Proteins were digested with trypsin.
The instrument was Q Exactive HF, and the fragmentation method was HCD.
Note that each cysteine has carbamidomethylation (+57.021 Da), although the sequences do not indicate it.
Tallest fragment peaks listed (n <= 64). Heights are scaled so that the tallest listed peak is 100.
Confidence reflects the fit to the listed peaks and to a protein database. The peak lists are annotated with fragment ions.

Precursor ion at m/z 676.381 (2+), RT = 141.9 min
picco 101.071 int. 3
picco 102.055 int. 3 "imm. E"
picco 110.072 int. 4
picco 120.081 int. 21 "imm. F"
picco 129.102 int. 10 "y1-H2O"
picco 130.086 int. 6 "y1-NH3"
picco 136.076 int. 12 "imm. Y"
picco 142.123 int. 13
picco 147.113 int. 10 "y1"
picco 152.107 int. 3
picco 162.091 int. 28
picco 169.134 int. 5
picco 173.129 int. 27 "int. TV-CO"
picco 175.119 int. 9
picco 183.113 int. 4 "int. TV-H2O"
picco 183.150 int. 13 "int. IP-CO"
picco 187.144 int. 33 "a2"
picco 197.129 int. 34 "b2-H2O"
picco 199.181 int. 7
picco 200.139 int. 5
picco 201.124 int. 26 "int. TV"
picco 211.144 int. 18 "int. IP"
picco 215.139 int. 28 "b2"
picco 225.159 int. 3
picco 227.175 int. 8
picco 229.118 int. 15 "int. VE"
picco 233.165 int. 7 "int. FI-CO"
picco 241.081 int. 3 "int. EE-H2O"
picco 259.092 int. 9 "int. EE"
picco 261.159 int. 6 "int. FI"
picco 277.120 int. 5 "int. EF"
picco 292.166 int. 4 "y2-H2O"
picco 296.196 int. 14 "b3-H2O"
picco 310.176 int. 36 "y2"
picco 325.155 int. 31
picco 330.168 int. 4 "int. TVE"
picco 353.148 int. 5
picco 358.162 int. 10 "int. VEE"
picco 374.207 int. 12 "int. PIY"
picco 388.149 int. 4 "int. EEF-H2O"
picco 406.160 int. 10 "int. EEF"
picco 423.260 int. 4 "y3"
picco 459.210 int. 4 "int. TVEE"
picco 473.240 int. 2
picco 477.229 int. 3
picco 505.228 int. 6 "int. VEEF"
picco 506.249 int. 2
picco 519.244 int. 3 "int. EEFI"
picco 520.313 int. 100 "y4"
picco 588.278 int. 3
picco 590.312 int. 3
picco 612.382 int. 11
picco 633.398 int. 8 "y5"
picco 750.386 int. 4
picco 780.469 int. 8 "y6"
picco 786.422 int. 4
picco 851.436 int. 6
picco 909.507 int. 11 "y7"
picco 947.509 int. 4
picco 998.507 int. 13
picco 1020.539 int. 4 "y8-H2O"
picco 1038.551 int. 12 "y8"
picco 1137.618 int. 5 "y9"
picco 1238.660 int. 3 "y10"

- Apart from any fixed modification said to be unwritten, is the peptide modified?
  No modifications to list.

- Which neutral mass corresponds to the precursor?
  M = (m/z − 1.00728) × 2 = 1350.747 Da.

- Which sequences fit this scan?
  ITVEEFIPIYK
ID confidence: 0.99

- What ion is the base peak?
  Assignment for m/z 520.313: y4, i.e. the last 4 residues (PIYK), charge 1+.

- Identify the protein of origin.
  EF-hand domain-containing protein (mlc-7, Q69Z12, Caenorhabditis elegans), residues 59 to 69.

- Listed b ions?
  b2.